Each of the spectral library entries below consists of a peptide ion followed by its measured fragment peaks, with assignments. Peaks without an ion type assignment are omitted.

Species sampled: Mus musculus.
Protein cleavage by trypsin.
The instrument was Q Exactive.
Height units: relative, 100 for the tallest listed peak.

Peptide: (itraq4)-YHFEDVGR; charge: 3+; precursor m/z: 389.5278
peak_mz: 110.071 | I: 27 | id: H immonium
peak_mz: 120.081 | I: 100 | id: F immonium
peak_mz: 136.076 | I: 5 | id: Y immonium
peak_mz: 145.109 | I: 26 | id: intact tag
peak_mz: 158.092 | I: 15 | id: y1-NH3
peak_mz: 175.119 | I: 45 | id: y1
peak_mz: 215.114 | I: 12 | id: y2-NH3
peak_mz: 223.119 | I: 6 | id: b2^2+
peak_mz: 232.140 | I: 14 | id: y2
peak_mz: 308.173 | I: 12 | id: b1
peak_mz: 331.209 | I: 37 | id: y3
peak_mz: 417.235 | I: 6 | id: a2
peak_mz: 445.227 | I: 11 | id: b2
peak_mz: 446.235 | I: 18 | id: y4
peak_mz: 557.268 | I: 7 | id: y5-H2O
peak_mz: 575.278 | I: 11 | id: y5
Confidence: 99%

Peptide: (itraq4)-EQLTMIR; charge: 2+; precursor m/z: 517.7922
peak_mz: 145.109 | I: 99 | id: intact tag
peak_mz: 175.119 | I: 100 | id: y1
peak_mz: 246.156 | I: 26 | id: a1
peak_mz: 274.152 | I: 30 | id: b1
peak_mz: 402.213 | I: 32 | id: b2
peak_mz: 520.292 | I: 28 | id: y4
peak_mz: 598.333 | I: 43 | id: b4-H2O
peak_mz: 616.344 | I: 25 | id: b4
peak_mz: 633.376 | I: 31 | id: y5
peak_mz: 761.435 | I: 73 | id: y6
Confidence: 99%

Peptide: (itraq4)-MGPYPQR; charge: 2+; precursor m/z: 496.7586
peak_mz: 112.087 | I: 9 | id: R-NH3 immonium
peak_mz: 136.076 | I: 9 | id: Y immonium
peak_mz: 145.108 | I: 40 | id: intact tag
peak_mz: 158.092 | I: 17 | id: y1-NH3
peak_mz: 175.119 | I: 100 | id: y1
peak_mz: 226.119 | I: 40 | id: int. PQ
peak_mz: 248.154 | I: 14 | id: a1
peak_mz: 276.150 | I: 12 | id: b1
peak_mz: 286.151 | I: 16 | id: y2-NH3
peak_mz: 383.203 | I: 87 | id: y3-NH3
peak_mz: 400.230 | I: 33 | id: y3
peak_mz: 563.294 | I: 7 | id: y4
peak_mz: 565.292 | I: 34 | id: a4
peak_mz: 593.288 | I: 39 | id: b4
peak_mz: 660.347 | I: 24 | id: y5
peak_mz: 700.343 | I: 14 | id: y6-NH3
peak_mz: 717.368 | I: 98 | id: y6
Confidence: 99%